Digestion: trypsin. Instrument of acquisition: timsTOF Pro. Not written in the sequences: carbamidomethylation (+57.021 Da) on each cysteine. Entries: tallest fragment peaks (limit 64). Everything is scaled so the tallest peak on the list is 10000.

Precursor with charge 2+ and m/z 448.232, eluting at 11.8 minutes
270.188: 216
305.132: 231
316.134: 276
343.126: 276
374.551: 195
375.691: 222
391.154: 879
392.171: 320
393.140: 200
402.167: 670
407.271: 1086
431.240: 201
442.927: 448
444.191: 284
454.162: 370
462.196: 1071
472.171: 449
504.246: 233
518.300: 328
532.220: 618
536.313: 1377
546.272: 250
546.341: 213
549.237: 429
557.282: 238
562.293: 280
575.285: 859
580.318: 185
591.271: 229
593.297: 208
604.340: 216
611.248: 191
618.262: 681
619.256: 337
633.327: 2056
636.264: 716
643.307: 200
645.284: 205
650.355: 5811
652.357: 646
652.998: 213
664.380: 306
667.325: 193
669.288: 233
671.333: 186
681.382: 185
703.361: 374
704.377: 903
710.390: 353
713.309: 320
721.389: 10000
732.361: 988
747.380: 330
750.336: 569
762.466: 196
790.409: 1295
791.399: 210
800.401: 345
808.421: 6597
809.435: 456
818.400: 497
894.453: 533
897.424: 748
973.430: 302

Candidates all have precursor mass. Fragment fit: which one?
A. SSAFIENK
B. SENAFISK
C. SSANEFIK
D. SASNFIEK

Choice C (SSANEFIK). How many b and y ions match? 3 for A, 3 for B, 6 for C and 3 for D.

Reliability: 0.99
Annotated peaks:
343.126,b4-NH3+
402.167,SANE internal
407.271,y3+
472.171,b5-NH3+
504.246,NEFI internal
518.300,y4-H2O+
536.313,y4+
618.262,b6-H2O+
633.327,y5-NH3+
636.264,b6+
650.355,y5+
721.389,y6+
790.409,y7-H2O+
791.399,y7-NH3+
808.421,y7+